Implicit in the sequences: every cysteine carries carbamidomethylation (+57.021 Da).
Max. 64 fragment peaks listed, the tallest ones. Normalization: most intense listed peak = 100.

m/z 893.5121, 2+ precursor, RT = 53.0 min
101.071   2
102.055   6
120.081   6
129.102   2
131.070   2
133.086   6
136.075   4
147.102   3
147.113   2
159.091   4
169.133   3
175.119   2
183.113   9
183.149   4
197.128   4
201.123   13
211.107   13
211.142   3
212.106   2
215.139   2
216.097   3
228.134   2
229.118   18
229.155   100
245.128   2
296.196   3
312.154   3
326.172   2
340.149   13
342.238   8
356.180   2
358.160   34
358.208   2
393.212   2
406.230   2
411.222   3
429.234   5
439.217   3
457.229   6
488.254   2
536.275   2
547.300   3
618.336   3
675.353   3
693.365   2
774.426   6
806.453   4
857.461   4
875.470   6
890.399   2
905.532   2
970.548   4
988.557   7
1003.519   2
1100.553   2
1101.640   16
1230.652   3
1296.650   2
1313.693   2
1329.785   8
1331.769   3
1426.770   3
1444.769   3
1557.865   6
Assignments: [(102.06, "a1+"), (169.13, "int(VP-CO)"), (197.13, "int(VP)"), (201.12, "a2+"), (211.11, "b2-H2O+"), (211.14, "y2-H2O+"), (215.14, "int(TI)"), (228.13, "int(AGV)"), (229.12, "b2+"), (229.16, "y2+"), (296.20, "int(VPV)"), (326.17, "int(EVP)"), (340.15, "b3-H2O+"), (342.24, "y3+"), (358.16, "b3+"), (429.23, "a4+"), (439.22, "b4-H2O+"), (457.23, "b4+"), (536.28, "b5-H2O+"), (547.30, "int(PVVGGH)"), (1003.52, "b10+"), (1230.65, "b13+"), (1313.69, "b14-H2O+"), (1329.79, "y14+"), (1426.77, "b15-H2O+"), (1444.77, "b15+"), (1557.87, "b16+")]
Potential peptides: {"EVEVPVVGGHAGVTILPL": "probable"}
Modifications: none
Formula: C82H136N20O24
Theoretical neutral mass: 1785.0036 Da
Share of listed intensity explained: 67%
Backbone bonds with an ion: 7 of 17
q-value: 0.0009
Measured neutral mass: 1785.010 Da
Cleavage: one end was not made by the enzyme

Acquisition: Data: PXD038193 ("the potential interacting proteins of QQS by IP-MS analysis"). The sample was obtained from Arabidopsis thaliana. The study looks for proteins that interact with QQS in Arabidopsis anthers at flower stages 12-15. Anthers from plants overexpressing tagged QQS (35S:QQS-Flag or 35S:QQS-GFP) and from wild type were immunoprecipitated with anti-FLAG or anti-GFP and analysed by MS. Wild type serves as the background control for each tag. Experimental condition: material: anthers; time: flower stage 12-15; genotype: wild type; extract: anti-FLAG immunoprecipitation. Peptides were generated by digestion with trypsin. Which instrument and fragmentation? LTQ and HCD.